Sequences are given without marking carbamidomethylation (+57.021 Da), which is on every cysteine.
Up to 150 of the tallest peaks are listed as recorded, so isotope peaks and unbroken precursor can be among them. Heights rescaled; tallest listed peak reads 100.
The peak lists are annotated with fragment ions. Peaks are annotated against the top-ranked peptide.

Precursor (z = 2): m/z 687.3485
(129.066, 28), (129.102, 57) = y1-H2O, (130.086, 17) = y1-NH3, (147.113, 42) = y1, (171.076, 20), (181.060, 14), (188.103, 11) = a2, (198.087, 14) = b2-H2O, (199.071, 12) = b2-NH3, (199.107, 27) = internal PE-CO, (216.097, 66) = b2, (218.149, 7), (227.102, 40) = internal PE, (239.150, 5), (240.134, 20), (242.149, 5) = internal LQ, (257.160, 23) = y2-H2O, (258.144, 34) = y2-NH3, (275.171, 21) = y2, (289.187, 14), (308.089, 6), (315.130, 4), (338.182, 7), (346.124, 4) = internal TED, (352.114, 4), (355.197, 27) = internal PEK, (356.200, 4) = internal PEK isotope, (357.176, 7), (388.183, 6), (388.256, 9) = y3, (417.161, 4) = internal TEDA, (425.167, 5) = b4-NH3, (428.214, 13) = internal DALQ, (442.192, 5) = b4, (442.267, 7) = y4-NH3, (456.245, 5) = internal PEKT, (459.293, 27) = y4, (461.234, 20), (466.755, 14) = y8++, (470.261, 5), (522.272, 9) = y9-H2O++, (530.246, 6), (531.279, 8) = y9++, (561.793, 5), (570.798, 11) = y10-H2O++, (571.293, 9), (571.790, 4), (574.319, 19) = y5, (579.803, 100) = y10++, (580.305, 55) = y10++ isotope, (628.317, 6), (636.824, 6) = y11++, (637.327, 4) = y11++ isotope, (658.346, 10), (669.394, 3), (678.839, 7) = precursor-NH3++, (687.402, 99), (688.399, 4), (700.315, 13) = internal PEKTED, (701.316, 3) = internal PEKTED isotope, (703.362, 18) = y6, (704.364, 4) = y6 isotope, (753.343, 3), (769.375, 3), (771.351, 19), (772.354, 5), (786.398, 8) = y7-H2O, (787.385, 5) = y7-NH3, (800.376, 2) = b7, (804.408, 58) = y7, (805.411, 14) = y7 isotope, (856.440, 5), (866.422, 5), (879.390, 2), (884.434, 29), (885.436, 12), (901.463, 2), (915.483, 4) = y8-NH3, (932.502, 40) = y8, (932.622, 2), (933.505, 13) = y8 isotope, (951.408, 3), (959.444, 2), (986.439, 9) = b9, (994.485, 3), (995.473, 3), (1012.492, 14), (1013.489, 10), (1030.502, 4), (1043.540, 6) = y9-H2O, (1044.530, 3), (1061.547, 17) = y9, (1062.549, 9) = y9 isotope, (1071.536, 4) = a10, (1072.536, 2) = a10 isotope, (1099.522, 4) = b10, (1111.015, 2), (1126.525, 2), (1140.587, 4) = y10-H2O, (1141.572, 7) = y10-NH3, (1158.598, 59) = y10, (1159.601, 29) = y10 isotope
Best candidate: TNPEKTEDALQK
ID confidence: secure
Mass error: -0.7 ppm; Bond coverage: 11 of 11; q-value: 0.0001; Source protein: F-actin-uncapping protein LRRC16A (CARMIL1, Q5VZK9); Protein positions: 645-656; Species: Homo sapiens; Measured neutral mass: 1372.682 Da

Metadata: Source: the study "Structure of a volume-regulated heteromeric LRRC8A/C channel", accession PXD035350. Species in the dataset: Homo sapiens and Mus musculus. The protease here was trypsin. The spectra were recorded on Orbitrap Exploris 480.